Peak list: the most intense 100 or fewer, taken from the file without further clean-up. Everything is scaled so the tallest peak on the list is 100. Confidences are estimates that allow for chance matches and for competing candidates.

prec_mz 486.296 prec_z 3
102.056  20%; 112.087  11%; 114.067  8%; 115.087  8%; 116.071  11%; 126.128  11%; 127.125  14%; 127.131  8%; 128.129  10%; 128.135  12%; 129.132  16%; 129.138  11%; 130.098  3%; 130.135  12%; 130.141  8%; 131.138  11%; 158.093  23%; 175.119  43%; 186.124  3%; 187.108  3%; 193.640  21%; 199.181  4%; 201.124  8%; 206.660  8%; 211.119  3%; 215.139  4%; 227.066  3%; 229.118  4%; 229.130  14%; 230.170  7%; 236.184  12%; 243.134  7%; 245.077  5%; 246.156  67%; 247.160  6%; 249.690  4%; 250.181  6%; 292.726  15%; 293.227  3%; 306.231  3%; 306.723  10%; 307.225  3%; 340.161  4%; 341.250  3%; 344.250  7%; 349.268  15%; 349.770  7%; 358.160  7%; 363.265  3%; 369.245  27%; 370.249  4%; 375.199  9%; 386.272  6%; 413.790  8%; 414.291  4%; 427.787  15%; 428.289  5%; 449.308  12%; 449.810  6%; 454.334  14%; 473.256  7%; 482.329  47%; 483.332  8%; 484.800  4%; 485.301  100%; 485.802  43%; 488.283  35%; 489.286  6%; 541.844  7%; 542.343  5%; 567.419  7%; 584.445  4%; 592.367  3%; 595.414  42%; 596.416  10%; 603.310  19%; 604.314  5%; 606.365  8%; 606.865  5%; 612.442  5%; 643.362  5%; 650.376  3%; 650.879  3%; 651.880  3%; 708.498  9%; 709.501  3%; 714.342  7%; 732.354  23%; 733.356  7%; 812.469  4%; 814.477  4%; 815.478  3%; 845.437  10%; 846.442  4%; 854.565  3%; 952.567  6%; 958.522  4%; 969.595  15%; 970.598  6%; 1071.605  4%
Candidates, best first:
1) [TMT6plex]-RLLIEDLEAR (prob. 99%)
Modifications: a TMT 6/10/11-plex tag on the N-terminus; Monoisotopic mass: 1455.8612 Da; Protein match: NADH dehydrogenase [ubiquinone] 1 alpha subcomplex subunit 13 (Ndufa13, Q9ERS2); Observed mass: 1455.866 Da; Residues the ladder does not order: none
Marked peaks:
| m/z | ion |
|---|---|
| 102.056 | imm(E) |
| 112.087 | imm(R-NH3) |
| 126.128 | tag reporter |
| 127.125 | tag reporter |
| 127.131 | tag reporter |
| 128.129 | tag reporter |
| 128.135 | tag reporter |
| 129.132 | tag reporter |
| 129.138 | tag reporter |
| 130.135 | tag reporter |
| 130.141 | tag reporter |
| 131.138 | tag reporter |
| 158.093 | y1-NH3+ |
| 175.119 | y1+ |
| 193.640 | b1++ |
| 201.124 | int. DL-CO |
| 215.139 | int. IE-CO |
| 227.066 | int. ED-H2O |
| 229.118 | int. DL |
| 229.130 | y2-NH3+ |
| 230.170 | cleaved tag |
| 243.134 | int. IE |
| 245.077 | int. ED |
| 246.156 | y2+ |
| 247.160 | y2+ 13C |
| 250.181 | b2++ |
| 306.723 | b3++ |
| 307.225 | b3++ 13C |
| 358.160 | int. IED |
| 363.265 | b4++ |
| 375.199 | y3+ |
| 386.272 | b1+ |
| 427.787 | b5++ |
| 428.289 | b5++ 13C |
| 482.329 | b2-NH3+ |
| 483.332 | b2-NH3+ 13C |
| 488.283 | y4+ |
| 489.286 | y4+ 13C |
| 541.844 | b7++ |
| 542.343 | b7++ 13C |
| 584.445 | a3+ |
| 595.414 | b3-NH3+ |
| 596.416 | b3-NH3+ 13C |
| 603.310 | y5+ |
| 604.314 | y5+ 13C |
| 606.365 | b8++ |
| 606.865 | b8++ 13C |
| 612.442 | b3+ |
| 708.498 | b4-NH3+ |
| 709.501 | b4-NH3+ 13C |
| 714.342 | y6-H2O+ |
| 732.354 | y6+ |
| 733.356 | y6+ 13C |
| 845.437 | y7+ |
| 846.442 | y7+ 13C |
| 854.565 | b5+ |
| 952.567 | b6-NH3+ |
| 958.522 | y8+ |
| 969.595 | b6+ |
| 970.598 | b6+ 13C |
| 1071.605 | y9+ |

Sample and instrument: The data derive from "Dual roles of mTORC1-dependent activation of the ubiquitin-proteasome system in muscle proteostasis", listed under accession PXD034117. Sample: Mus musculus. Recorded for this sample: material: skeletal muscle. Proteins were proteolysed with trypsin. Run on Q Exactive HF.